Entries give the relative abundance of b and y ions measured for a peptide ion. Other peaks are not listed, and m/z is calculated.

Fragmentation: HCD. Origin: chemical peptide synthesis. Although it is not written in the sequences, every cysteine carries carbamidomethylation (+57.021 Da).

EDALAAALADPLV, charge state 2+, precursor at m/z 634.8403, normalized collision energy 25
{118.0863, 19} <y1>
{231.1703, 13} <y2>
{245.0768, 3} <b2>
{316.1139, 21} <b3>
{328.2231, 100} <y3>
{429.1980, 9} <b4>
{443.2500, 30} <y4>
{500.2351, 17} <b5>
{514.2871, 10} <y5>
{571.2722, 29} <b6>
{627.3712, 29} <y6>
{642.3093, 41} <b7>
{698.4083, 18} <y7>
{755.3934, 24} <b8>
{769.4454, 11} <y8>
{826.4305, 15} <b9>
{840.4825, 11} <y9>
{941.4575, 33} <b10>
{1038.5103, 10} <b11>
{1151.5942, 3} <b12>

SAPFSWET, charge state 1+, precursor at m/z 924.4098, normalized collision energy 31
{159.0764, 6} <b2>
{249.1081, 20} <y2>
{256.1292, 35} <b3>
{435.1874, 11} <y3>
{522.2195, 10} <y4>
{676.3090, 10} <b6>
{766.3406, 100} <y6>

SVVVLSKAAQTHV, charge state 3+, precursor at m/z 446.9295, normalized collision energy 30
{118.0863, 10} <y1>
{187.1077, 94} <b2>
{255.1452, 28} <y2>
{286.1761, 23} <b3>
{356.1928, 15} <y3>
{377.7140, 14} <y7^2>
{421.2299, 41} <y8^2>
{477.7720, 100} <y9^2>
{484.2514, 4} <y4>
{527.3062, 84} <y10^2>
{555.2885, 21} <y5>
{576.8404, 83} <y11^2>
{626.3256, 51} <y6>
{754.4206, 16} <y7>
{841.4526, 51} <y8>
{954.5367, 37} <y9>

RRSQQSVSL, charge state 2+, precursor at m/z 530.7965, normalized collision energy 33
{132.1019, 27} <y1>
{219.1339, 100} <y2>
{264.6537, 13} <b4^2>
{313.2095, 13} <b2>
{328.6830, 20} <b5^2>
{372.1990, 67} <b6^2>
{421.7332, 47} <b7^2>
{465.2492, 73} <b8^2>
{528.3001, 7} <b4>

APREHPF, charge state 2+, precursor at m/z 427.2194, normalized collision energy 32
{166.0863, 1} <y1>
{263.1390, 86} <y2>
{296.1535, 8} <b5^2>
{325.1983, 5} <b3>
{344.6799, 4} <b6^2>
{391.7008, 2} <y6^2>
{454.2408, 15} <b4>
{591.2997, 100} <b5>
{685.3416, 2} <y5>
{782.3944, 3} <y6>

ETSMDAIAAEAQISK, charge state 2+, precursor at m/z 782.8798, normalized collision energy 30
{147.1128, 9} <y1>
{231.0975, 8} <b2>
{234.1448, 20} <y2>
{318.1296, 11} <b3>
{347.2289, 13} <y3>
{475.2875, 12} <y4>
{546.3246, 18} <y5>
{564.1970, 6} <b5>
{635.2341, 11} <b6>
{675.3672, 22} <y6>
{746.4043, 43} <y7>
{748.3182, 3} <b7>
{817.4414, 100} <y8>
{930.5255, 39} <y9>
{1001.5626, 23} <y10>
{1116.5895, 27} <y11>
{1247.6300, 7} <y12>
{1334.6620, 10} <y13>

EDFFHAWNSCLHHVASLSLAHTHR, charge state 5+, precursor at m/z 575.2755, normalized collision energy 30
{175.1190, 47} <y1>
{245.0768, 6} <b2>
{275.6459, 47} <y4^2>
{311.1644, 21} <y5^2>
{312.1779, 16} <y2>
{367.7065, 17} <y6^2>
{411.2225, 34} <y7^2>
{413.2256, 55} <y3>
{443.5776, 26} <y12^3>
{467.7645, 9} <y8^2>
{489.2639, 25} <y13^3>
{511.2805, 38} <y9^2>
{526.9586, 19} <y14^3>
{546.7991, 46} <y10^2>
{550.2845, 100} <y4>
{580.3021, 40} <y15^3>
{596.3333, 26} <y11^2>
{609.3128, 67} <y16^3>
{621.3216, 92} <y5>
{647.3271, 34} <y17^3>
{664.8627, 44} <y12^2>
{709.3536, 15} <y18^3>
{733.0326, 21} <y19^3>
{734.4056, 30} <y6>
{821.4377, 44} <y7>
{970.4870, 8} <y17^2>
{1021.5538, 7} <y9>
{1092.5908, 25} <y10>
{1191.6593, 5} <y11>

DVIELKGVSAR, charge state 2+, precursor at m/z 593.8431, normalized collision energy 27
{175.1190, 7} <y1>
{215.1026, 42} <b2>
{246.1561, 2} <y2>
{309.1901, 3} <y6^2>
{328.1867, 33} <b3>
{333.1881, 12} <y3>
{365.7321, 9} <y7^2>
{430.2534, 24} <y8^2>
{432.2565, 7} <y4>
{457.2293, 57} <b4>
{486.7955, 100} <y9^2>
{489.2780, 89} <y5>
{536.3297, 24} <y10^2>
{570.3134, 13} <b5>
{617.3729, 60} <y6>
{730.4570, 37} <y7>
{755.4298, 3} <b7>
{854.4982, 3} <b8>
{859.4996, 38} <y8>
{972.5837, 15} <y9>

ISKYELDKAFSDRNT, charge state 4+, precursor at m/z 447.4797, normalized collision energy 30
{120.0655, 5} <y1>
{201.1234, 2} <b2>
{370.1721, 2} <y6^2>
{390.2096, 10} <y3>
{469.7382, 13} <y8^2>
{505.2365, 11} <y4>
{527.2516, 12} <y9^2>
{529.5985, 12} <y13^3>
{556.6178, 1} <b14^3>
{558.6092, 65} <y14^3>
{583.7936, 20} <y10^2>
{592.2686, 42} <y5>
{621.3243, 4} <b5>
{648.3149, 22} <y11^2>
{699.3510, 3} <b12^2>
{729.8466, 100} <y12^2>
{739.3369, 43} <y6>
{810.3741, 33} <y7>
{938.4690, 5} <y8>
{1053.4960, 4} <y9>
{1166.5801, 4} <y10>

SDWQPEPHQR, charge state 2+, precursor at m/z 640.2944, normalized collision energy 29
{175.1190, 3} <y1>
{203.0663, 2} <b2>
{303.1775, 3} <y2>
{382.1959, 5} <y6^2>
{389.1456, 14} <b3>
{517.2042, 6} <b4>
{537.2892, 19} <y4>
{539.2649, 3} <y8^2>
{666.3318, 3} <y5>
{743.2995, 1} <b6>
{763.3846, 100} <y6>
{891.4431, 7} <y7>

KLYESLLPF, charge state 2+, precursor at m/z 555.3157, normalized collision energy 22
{263.1390, 100} <y2>
{376.2231, 3} <y3>
{424.2498, 1} <b7^2>
{472.7762, 2} <b8^2>
{734.4083, 7} <b6>
{847.4924, 93} <b7>

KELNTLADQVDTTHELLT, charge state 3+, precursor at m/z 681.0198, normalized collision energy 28
{120.0655, 71} <y1>
{233.1496, 36} <y2>
{258.1448, 3} <b2>
{350.2054, 7} <b6^2>
{371.2289, 6} <b3>
{385.7240, 7} <b7^2>
{443.2375, 9} <b8^2>
{485.2718, 3} <b4>
{507.2667, 7} <b9^2>
{556.8010, 5} <b10^2>
{586.3195, 19} <b5>
{612.3351, 3} <y5>
{671.8279, 10} <y12^2>
{699.4036, 22} <b6>
{713.3828, 2} <y6>
{770.4407, 20} <b7>
{783.8915, 12} <b14^2>
{814.4305, 3} <y7>
{848.4128, 91} <b15^2>
{885.4677, 18} <b8>
{904.9549, 100} <b16^2>
{929.4575, 17} <y8>
{961.4969, 33} <b17^2>
{1013.5262, 22} <b9>
{1028.5259, 5} <y9>
{1112.5946, 3} <b10>
{1227.6216, 2} <b11>